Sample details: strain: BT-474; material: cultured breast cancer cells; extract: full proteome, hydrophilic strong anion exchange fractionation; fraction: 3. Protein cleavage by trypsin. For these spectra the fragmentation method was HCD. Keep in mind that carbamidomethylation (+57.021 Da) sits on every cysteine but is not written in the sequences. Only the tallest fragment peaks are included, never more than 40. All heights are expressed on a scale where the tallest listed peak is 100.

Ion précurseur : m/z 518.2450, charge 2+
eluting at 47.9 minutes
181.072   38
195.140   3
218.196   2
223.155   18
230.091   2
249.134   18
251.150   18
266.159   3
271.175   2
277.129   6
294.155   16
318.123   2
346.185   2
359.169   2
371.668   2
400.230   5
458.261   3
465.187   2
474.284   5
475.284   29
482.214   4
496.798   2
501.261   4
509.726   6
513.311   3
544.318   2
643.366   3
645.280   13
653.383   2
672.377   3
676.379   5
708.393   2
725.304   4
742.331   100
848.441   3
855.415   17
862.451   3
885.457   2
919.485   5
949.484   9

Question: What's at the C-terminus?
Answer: That is arginine (R).

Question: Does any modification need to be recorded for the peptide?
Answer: Yes. Mods: carbamylation on the N-terminus.

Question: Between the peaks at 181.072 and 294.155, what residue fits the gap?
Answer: That is a gap of 113.083, so it matches leucine or isoleucine (L/I) (residue mass 113.084).

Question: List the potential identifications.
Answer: [Carbamyl]-HLPYFCR, 0.98

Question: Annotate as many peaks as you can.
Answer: 482.21 (y3), 645.28 (y4), 742.33 (y5), 371.67 (y5^2+), 855.42 (y6), 181.07 (b1), 294.16 (b2), 318.12 (y2-17), 465.19 (y3-17), 725.30 (y5-17), 266.16 (a2), 509.73 (prec-17^2+)

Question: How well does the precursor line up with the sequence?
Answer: Error in ppm: -0.2 (calculated m/z 518.2451).

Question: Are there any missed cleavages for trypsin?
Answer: There are none.

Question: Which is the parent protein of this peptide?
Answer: Riboflavin kinase (RFK, Q969G6), residues 3 to 9.